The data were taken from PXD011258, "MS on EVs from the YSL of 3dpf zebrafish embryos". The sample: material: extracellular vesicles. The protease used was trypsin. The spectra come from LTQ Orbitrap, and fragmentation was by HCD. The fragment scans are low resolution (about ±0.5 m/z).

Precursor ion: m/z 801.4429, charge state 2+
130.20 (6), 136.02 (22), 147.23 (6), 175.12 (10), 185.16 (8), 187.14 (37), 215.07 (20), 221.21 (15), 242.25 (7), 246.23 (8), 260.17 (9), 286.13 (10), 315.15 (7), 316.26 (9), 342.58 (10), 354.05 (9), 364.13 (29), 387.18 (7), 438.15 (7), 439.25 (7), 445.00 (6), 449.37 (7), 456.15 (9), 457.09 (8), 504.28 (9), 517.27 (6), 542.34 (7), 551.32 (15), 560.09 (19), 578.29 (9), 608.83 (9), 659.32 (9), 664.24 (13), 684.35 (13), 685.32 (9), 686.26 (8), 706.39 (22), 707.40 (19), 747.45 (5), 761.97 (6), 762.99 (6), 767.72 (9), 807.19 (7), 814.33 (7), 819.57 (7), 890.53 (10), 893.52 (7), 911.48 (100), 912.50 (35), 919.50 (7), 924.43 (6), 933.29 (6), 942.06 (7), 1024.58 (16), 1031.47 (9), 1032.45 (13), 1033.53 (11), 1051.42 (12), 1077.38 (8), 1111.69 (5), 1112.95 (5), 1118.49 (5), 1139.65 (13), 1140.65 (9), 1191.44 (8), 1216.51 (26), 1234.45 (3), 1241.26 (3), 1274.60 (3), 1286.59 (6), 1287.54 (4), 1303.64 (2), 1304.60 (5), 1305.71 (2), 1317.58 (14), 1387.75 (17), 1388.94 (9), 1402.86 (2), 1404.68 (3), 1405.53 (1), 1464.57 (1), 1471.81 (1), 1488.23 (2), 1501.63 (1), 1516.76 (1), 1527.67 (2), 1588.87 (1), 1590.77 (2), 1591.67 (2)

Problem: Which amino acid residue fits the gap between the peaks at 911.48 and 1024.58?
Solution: For a gap of 113.10, the match is leucine or isoleucine (L/I), with residue mass 113.08.

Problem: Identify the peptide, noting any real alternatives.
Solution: {"TITFDIPPQEVLTK": "98%"}

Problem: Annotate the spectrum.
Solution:
147.23,y1 +K
814.33,y7
911.48,y8 +P
456.15,y8 2+
1024.58,y9 +I
1139.65,y10 +D
1286.59,y11 +F
1387.75,y12 +T
215.07,b2 +TI
316.26,b3 +T
578.29,b5 +FD
130.20,y1-NH3
893.52,y8-H2O
187.14,a2
912.50,y8 13C
1140.65,y10 13C
1287.54,y11 13C
1388.94,y12 13C

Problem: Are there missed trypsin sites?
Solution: No missed cleavages.

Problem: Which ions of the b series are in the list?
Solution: b2, b3 and b5.

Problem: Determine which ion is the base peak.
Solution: mz=911.48; ion=y8; description=the last 8 residues (PPQEVLTK), charge 1+

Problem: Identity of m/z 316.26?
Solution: It is b3 at m/z 316.26: the first 3 residues (TIT), charge 1+.